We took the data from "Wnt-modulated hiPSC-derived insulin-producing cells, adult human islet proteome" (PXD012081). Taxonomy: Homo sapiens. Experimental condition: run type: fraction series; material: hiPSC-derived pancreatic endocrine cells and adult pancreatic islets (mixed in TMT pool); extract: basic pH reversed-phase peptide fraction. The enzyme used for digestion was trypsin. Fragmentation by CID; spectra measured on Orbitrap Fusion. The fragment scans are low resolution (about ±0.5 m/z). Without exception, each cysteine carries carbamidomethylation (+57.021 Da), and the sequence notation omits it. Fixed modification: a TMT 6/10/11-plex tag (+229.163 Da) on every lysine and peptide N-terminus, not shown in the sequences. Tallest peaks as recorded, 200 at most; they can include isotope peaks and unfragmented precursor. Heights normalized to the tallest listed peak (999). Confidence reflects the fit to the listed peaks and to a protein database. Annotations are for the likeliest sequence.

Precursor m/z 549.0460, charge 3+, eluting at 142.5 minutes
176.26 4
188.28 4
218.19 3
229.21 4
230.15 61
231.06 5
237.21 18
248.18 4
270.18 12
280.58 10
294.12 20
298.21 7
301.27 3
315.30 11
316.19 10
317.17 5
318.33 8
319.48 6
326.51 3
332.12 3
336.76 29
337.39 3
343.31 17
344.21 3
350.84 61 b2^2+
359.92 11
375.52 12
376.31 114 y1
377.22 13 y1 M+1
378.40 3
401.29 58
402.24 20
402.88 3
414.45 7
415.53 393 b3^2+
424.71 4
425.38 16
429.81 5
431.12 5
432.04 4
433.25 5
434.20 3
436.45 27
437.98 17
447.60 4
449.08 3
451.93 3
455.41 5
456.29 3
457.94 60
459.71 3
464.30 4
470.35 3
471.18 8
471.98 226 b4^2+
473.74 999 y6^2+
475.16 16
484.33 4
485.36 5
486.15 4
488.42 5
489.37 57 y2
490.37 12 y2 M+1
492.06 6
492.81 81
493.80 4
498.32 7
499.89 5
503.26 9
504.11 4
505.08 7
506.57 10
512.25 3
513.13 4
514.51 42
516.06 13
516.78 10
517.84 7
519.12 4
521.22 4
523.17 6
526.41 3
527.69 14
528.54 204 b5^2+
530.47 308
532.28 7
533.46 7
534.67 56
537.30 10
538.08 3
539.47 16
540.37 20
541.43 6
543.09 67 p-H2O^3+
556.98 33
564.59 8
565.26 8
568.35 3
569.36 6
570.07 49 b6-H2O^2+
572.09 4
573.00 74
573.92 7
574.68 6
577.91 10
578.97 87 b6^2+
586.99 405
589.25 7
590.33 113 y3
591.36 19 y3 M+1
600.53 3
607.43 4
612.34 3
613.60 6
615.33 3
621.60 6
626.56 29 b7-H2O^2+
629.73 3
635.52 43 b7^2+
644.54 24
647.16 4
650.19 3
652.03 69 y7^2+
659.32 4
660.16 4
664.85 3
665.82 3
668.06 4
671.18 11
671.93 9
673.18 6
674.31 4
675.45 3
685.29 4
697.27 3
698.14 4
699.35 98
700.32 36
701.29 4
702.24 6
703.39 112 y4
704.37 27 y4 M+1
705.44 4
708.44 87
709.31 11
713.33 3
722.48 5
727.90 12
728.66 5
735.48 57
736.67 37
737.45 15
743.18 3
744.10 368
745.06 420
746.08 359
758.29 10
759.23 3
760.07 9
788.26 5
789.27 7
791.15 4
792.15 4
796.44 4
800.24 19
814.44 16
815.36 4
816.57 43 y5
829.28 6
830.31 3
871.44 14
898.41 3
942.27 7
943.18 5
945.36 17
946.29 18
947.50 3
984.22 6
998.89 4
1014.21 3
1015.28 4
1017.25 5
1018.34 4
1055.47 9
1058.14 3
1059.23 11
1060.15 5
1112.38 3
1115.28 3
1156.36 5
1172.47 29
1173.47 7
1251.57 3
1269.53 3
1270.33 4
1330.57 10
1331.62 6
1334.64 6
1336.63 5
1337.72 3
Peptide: LKEILTLK (prob. 90%); LKEILTIK (prob. 10%)
I/L variants: identical fragment masses.
Calculated mass: 1644.1158 Da; Error: +0.2 ppm; Share of listed intensity explained: 42%; Neutral mass: 1644.116 Da